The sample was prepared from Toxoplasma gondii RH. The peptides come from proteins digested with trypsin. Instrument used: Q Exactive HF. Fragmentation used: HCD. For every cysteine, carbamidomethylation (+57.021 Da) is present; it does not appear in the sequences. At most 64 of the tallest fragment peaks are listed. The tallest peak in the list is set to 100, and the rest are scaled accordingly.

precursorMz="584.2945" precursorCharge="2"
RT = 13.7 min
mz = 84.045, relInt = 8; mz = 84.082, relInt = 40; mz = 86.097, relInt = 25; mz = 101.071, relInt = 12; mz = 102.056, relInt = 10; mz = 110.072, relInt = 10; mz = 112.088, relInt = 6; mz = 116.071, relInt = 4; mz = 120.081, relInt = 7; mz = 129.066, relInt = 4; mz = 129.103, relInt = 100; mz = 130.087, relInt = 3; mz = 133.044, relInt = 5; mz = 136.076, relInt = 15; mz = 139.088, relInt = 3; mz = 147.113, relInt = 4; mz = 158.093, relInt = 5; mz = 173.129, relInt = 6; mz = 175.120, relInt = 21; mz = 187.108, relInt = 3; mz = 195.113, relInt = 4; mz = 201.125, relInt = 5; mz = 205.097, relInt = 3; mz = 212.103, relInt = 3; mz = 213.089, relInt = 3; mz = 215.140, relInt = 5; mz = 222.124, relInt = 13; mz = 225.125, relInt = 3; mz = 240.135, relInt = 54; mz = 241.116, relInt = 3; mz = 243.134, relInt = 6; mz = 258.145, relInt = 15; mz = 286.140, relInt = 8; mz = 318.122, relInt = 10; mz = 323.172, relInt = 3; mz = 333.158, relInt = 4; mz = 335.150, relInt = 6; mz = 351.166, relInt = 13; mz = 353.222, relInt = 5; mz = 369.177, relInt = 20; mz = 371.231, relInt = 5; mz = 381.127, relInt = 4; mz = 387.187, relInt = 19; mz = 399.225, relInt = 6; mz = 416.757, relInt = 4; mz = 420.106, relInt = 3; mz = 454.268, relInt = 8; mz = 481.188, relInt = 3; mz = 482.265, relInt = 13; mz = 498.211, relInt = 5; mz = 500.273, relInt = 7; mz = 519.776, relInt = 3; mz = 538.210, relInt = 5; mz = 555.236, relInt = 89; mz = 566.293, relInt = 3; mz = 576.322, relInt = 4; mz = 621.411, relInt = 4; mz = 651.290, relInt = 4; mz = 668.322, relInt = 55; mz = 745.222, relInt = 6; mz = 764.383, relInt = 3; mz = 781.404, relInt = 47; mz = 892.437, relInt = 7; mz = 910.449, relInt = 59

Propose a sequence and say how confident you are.
EKELIGYCR (confidence 99%)

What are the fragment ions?
84.05 = imm E-H2O, 84.08 = imm K-NH3, 86.10 = imm L/I, 102.06 = a_1, 112.09 = imm R-NH3, 133.04 = imm C(cam), 136.08 = imm Y, 158.09 = y_1-NH3, 175.12 = y_1, 215.14 = EL-CO internal, 225.13 = EL-H2O internal, 240.14 = b_2-H2O, 241.12 = b_2-NH3, 243.13 = EL internal, 258.15 = b_2, 318.12 = y_2-NH3, 335.15 = y_2, 369.18 = b_3-H2O, 371.23 = KEL internal, 387.19 = b_3, 481.19 = y_3-NH3, 482.27 = b_4-H2O, 498.21 = y_3, 500.27 = b_4, 519.78 = y_8^2+, 538.21 = y_4-NH3, 555.24 = y_4, 651.29 = y_5-NH3, 668.32 = y_5, 764.38 = y_6-NH3, 781.40 = y_6, 892.44 = y_7-H2O, 910.45 = y_7